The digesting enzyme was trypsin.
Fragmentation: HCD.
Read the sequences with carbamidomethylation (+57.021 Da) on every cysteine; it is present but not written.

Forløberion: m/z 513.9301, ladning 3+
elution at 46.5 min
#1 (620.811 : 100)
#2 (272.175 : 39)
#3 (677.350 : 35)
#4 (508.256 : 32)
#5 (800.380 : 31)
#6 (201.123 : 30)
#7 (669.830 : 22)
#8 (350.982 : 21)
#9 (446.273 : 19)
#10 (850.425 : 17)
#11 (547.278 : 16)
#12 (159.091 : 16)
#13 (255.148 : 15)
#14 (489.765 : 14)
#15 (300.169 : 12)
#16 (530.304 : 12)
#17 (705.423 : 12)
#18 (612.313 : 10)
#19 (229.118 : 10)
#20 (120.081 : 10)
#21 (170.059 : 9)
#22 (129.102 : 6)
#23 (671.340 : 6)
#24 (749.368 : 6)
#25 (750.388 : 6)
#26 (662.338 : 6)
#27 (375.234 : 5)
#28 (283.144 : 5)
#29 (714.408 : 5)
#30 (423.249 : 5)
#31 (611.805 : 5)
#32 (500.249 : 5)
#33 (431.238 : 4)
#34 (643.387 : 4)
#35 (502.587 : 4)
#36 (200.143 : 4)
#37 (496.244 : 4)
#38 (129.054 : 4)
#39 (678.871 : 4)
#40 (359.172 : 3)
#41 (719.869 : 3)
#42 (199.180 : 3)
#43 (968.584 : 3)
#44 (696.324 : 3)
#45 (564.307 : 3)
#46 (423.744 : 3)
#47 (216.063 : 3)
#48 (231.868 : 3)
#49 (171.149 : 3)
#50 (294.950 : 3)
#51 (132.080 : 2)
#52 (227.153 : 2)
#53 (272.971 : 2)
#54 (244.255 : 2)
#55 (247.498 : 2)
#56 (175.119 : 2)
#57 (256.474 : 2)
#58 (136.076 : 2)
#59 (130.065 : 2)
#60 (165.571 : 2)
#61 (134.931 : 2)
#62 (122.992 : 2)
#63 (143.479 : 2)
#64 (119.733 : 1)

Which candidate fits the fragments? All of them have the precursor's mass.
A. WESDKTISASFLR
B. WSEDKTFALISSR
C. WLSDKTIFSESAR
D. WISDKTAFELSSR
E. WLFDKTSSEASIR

The answer is WLFDKTSSEASIR, option E.

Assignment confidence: almost certain, 99%
Identified fragments: 120.081 is F immonium; 159.091 is W immonium; 175.119 is y(1); 201.123 is SI internal; 272.175 is a(2); 300.169 is b(2); 375.234 is y(3); 446.273 is y(4); 489.765 is y(9)²⁺; 508.256 is prec-NH3³⁺; 547.278 is y(10)²⁺; 611.805 is y(11)-H2O²⁺; 620.811 is y(11)²⁺; 662.338 is y(6); 677.350 is y(12)²⁺; 749.368 is y(7); 850.425 is y(8)